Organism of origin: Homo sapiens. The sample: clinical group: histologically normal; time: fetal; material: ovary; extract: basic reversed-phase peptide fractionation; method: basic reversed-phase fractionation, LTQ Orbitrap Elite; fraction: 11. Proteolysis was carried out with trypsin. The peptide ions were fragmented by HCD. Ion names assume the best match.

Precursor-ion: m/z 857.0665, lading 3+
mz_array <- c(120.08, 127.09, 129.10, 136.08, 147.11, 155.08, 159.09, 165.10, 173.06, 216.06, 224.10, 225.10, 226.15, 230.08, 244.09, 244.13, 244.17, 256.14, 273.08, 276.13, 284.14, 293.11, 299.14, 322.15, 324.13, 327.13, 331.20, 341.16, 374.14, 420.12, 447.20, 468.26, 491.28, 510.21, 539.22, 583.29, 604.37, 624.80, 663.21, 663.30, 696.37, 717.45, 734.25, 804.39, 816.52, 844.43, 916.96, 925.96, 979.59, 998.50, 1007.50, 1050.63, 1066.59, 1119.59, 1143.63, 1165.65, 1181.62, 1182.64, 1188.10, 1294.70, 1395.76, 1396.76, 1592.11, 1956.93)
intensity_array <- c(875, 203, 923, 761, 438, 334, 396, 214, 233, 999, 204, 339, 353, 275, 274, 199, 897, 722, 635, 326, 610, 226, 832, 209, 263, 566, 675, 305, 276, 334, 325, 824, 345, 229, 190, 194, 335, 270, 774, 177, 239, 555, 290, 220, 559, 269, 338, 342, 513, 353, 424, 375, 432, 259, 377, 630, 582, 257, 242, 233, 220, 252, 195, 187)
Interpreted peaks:
- 147.11: y1
- 244.17: y2
- 331.20: y3
- 468.26: y4
- 583.29: y5
- 696.37: y6
- 1066.59: y9
- 1181.62: y10
- 1294.70: y11
- 1395.76: y12
- 844.43: y14(2+)
- 925.96: y15(2+)
- 1007.50: y16(2+)
- 216.06: b2
- 273.08: b3
- 129.10: y1-H2O
- 226.15: y2-H2O
- 916.96: y15-H2O(2+)
- 998.50: y16-H2O(2+)
- 341.16: internal GPW
- 447.20: internal PWY
- 136.08: immonium Y
- 159.09: immonium W
- 1396.76: y12 iso1
Proposed sequence: [Carbamyl]-GDGPWYYYETIDKELIDHSPK [high]
PTMs: carbamylation on the N-terminus
Chemical formula: C118H165N27O38
Precursor mass error: -1.2 ppm
Precursor neutral mass: 2568.178 Da